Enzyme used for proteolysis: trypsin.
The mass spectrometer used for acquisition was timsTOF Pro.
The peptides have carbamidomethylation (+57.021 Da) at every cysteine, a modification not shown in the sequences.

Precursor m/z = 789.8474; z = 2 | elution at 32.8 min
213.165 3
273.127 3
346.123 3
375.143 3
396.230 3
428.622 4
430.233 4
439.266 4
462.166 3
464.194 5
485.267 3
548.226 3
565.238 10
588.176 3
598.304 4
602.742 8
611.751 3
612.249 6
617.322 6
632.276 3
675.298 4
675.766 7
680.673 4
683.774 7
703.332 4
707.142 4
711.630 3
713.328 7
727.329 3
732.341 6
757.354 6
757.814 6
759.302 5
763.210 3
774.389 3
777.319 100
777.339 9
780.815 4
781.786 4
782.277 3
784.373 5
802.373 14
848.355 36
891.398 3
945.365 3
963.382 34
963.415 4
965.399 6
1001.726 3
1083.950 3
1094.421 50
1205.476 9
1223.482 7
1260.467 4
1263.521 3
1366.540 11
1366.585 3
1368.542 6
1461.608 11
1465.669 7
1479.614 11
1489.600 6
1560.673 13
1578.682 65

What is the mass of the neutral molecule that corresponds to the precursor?
1577.680 Da, i.e. (m/z − 1.00728) × 2.

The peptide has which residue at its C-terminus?
R, arginine.

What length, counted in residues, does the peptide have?
A total of 14 residues.

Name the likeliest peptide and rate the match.
VLGSQMDAPDTCER (99%)

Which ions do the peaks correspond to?
462.17 = int SQMD, 464.19 = y3, 485.27 = b5, 565.24 = y4, 598.30 = b6-H2O, 602.74 = y10-H2O^2, 611.75 = y10^2, 683.77 = y12^2, 713.33 = b7-H2O, 759.30 = y6-H2O, 777.32 = y6, 784.37 = b8-H2O, 802.37 = b8, 848.36 = y7, 945.37 = y8-H2O, 963.38 = y8, 1094.42 = y9, 1366.54 = y12, 1461.61 = y13-H2O, 1479.61 = y13, 1578.68 = precursor

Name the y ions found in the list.
y3, y4, y6, y7, y8, y9, y10, y12 and y13.

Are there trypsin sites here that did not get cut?
No missed sites.